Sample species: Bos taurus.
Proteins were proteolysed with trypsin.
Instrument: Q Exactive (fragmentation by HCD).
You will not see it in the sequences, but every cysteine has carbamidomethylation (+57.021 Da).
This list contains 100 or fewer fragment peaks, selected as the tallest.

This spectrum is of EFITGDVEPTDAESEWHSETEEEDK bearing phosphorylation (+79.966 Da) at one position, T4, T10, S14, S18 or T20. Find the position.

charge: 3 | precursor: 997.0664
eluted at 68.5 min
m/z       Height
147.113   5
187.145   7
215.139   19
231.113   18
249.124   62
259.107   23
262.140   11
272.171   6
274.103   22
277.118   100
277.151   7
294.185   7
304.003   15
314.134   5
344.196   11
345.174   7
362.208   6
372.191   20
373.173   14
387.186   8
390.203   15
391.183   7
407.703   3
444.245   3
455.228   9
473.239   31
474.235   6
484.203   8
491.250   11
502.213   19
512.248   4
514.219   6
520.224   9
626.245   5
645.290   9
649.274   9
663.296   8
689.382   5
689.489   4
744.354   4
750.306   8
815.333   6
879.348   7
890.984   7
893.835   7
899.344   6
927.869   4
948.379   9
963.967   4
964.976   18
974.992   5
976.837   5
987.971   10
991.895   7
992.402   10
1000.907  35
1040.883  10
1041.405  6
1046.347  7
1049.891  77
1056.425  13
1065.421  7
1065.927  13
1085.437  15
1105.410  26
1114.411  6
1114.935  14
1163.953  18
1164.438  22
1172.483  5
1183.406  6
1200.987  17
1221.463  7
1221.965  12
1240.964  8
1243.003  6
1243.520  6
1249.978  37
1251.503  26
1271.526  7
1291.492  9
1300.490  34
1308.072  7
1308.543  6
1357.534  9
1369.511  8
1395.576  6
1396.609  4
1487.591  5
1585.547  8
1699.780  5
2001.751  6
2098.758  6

There is a fit between y6 at 750.306 and y7 at 879.348 and S18, and none between y6 at 750.306 and y7 at 879.348 and T20. A fit to y8 at 1046.347, y9 at 1183.406 and y10 at 1369.511 is obtained with S18 and not with S14. Agreement with y8 at 1046.347, y10 at 1369.511 and y12 at 1585.547 is found for S18 but not for T10. Modification site S18, peptide EFITGDVEPTDAESEWHS[Phospho]ETEEEDK.

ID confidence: firm
Peak annotations:
147.113  y1
262.140  y2
391.183  y3
520.224  y4
649.274  y5
750.306  y6
879.348  y7
1046.347  y8
1183.406  y9
1369.511  y10
1585.547  y12
2001.751  y16
2098.758  y17
1049.891  y17 2+
1114.411  y18 2+
1163.953  y19 2+
1221.463  y20 2+
1249.978  y21 2+
1300.490  y22 2+
277.118  b2
390.203  b3
491.250  b4
663.296  b6
373.173  y3-H2O
502.213  y4-H2O
948.379  y8-H3PO4
1085.437  y9-H3PO4
1271.526  y10-H3PO4
1487.591  y12-H3PO4
1000.907  y17-H3PO4 2+
1040.883  y17-H2O 2+
1065.421  y18-H3PO4 2+
1105.410  y18-H2O 2+
1172.483  y20-H3PO4 2+
1200.987  y21-H3PO4 2+
1240.964  y21-H2O 2+
1251.503  y22-H3PO4 2+
1291.492  y22-H2O 2+
1308.072  y23-H3PO4 2+
259.107  b2-H2O
372.191  b3-H2O
473.239  b4-H2O
645.290  b6-H2O
744.354  b7-H2O
249.124  a2
362.208  a3
187.145  internal IT-CO
215.139  internal IT
274.103  internal TGD
314.134  internal PTD
387.186  internal ITGD
1065.927  y18-H3PO4 2+ isotope
1221.965  y20 2+ isotope